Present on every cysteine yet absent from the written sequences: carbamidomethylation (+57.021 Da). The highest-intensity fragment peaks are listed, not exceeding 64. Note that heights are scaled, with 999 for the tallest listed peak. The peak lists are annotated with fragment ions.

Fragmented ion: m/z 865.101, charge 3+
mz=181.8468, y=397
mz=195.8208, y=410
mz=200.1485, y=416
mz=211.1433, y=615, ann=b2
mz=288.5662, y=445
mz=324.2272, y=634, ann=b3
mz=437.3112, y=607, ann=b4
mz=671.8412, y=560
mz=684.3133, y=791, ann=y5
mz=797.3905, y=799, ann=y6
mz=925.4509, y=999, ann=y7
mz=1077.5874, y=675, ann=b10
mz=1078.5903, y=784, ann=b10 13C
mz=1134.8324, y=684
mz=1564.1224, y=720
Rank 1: IPLIPSTPEEMSEMLQLCSYVR 90%
Backbone bonds with an ion: 7 of 21 | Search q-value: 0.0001 | Source protein: Monoacylglycerol lipase ABHD6 (Abhd6, Q8R2Y0) | Protein positions: 200-221 | Protein's organism: Mus musculus | Order not fixed by the main ion series: I1-P2, P5-E10, M11-L15, C18-R22

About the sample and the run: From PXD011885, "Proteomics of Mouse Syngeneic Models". Organism of origin: Mus musculus. The sample: strain: F9; tumor type: teratocarcinoma; extract: membrane-enriched fraction. Proteins were digested with trypsin. Spectra were recorded on Q Exactive using HCD fragmentation.